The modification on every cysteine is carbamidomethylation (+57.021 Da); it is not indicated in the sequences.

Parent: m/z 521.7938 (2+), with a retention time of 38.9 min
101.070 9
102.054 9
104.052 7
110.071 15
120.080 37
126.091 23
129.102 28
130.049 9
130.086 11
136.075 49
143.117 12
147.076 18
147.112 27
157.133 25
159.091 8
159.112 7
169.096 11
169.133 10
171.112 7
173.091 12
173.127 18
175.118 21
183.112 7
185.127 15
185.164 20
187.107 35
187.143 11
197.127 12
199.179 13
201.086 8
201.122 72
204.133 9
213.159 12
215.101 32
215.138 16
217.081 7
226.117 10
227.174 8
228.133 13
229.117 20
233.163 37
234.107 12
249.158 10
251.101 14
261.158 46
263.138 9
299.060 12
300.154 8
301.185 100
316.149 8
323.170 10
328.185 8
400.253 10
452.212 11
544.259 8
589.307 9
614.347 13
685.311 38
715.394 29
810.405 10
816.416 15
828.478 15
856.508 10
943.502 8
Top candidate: VDITDVVPGK
Conf.: high
Not ruled out: -
PTMs: none
Precursor mass error: +2.3 ppm
Backbone bonds with an ion: 9 of 9
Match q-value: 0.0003
Observed mass: 1041.573 Da
Fragment ions:
- y3, 301.185
- a2, 187.107
- b2, 215.101
- y7, 715.394
- y1-H2O, 129.102
- y1, 147.112
- y8, 828.478
- y6, 614.347
- y1-NH3, 130.086
- y4, 400.253
- y2, 204.133
- b5, 544.259
- y9, 943.502
- internal TDV, 316.149
- b3, 328.185

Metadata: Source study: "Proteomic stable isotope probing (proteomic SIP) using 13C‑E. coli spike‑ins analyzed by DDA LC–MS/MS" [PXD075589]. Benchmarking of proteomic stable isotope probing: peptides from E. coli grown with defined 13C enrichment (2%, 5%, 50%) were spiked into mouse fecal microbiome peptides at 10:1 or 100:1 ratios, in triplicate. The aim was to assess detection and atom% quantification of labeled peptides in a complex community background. The digestion used trypsin. Run on Orbitrap Fusion, fragmented with HCD.